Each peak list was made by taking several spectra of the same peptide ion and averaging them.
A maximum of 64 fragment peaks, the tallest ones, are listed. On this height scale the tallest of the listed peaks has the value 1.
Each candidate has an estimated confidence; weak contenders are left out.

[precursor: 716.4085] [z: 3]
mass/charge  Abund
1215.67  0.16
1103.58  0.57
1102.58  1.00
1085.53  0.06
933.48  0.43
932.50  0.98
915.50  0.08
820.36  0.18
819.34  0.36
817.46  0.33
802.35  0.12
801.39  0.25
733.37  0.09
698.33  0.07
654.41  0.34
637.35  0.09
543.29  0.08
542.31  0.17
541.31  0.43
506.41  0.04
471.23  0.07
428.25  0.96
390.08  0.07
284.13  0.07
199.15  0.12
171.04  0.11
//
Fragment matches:
y4: 428.25
y5: 541.31
y6: 654.41
y7: 817.46
y8: 932.50
b7: 819.34
y6-NH3: 637.35
b5-H2O^2: 284.13
b7-H2O: 801.39
y10 or b10: 1102.58
y11 or b11: 1215.67
y5 M+1: 542.31
b7 M+1: 820.36
y8 M+1: 933.48
Assignment: NKQDVFSLLGIDYIIAPLK
Reliability: 0.90
Mods: none
Elemental formula: C101H163N23O28
Intensity explained: 80%

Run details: This sample is of Zea mays origin. Fragmentation technique: HCD. Expect fragment mass errors of up to 0.5 m/z.